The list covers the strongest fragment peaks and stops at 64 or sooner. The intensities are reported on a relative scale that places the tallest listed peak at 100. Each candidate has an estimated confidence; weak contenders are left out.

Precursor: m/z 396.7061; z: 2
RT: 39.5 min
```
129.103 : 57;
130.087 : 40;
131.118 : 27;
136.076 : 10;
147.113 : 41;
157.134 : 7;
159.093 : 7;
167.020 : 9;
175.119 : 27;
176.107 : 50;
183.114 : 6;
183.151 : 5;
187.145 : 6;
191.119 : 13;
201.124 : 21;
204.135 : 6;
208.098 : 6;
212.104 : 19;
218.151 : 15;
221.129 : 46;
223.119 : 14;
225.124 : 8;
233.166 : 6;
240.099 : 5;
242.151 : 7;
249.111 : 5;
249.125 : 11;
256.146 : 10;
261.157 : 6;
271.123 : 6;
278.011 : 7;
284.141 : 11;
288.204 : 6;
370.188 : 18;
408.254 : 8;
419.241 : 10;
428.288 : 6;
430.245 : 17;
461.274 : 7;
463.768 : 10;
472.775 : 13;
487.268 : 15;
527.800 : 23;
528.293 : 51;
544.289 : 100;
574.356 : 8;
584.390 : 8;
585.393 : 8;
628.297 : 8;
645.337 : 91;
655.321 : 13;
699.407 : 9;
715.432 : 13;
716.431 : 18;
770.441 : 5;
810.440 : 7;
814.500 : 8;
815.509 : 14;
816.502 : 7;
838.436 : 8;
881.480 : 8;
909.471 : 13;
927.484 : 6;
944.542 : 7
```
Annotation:
129.103  y1-H2O
130.087  y1-NH3
147.113  y1
159.093  imm W
212.104  GGP internal
221.129  a2
249.125  b2
430.245  y3
487.268  y4
544.289  y5
645.337  y6
Sequence: FTGGPWK - 99%
PTMs: none
Monoisotopic mass: 791.3966 Da
Precursor mass error: +1.3 ppm
Matched intensity: 42%
Backbone bonds with an ion: 5 of 6
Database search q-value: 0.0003
Source protein: Uncharacterized protein (CHLRE_02g092350v5, A8I9D0)
Species: Chlamydomonas reinhardtii
Measured neutral mass: 791.398 Da
Order not fixed by the main ion series: P5-W6
Likely interfering peptide: LQEVMRPLAK [z=3] - y2 218.151, b2 242.151, y4 428.288, y5 584.390, y6 715.432, y7 814.500

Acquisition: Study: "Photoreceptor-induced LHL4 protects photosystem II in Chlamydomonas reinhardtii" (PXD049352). Sample species: Chlamydomonas reinhardtii. Enzyme used for proteolysis: trypsin. Which instrument? Orbitrap Exploris 480.